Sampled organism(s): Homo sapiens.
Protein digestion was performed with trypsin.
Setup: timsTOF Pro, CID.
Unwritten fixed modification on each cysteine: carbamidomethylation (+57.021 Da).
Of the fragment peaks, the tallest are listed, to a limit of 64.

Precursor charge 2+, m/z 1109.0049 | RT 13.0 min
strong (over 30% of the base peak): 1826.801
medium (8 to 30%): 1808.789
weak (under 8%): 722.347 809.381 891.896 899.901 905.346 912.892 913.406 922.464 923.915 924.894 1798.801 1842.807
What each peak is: no assignments
ID: no reliable match
Observed mass: 2215.995 Da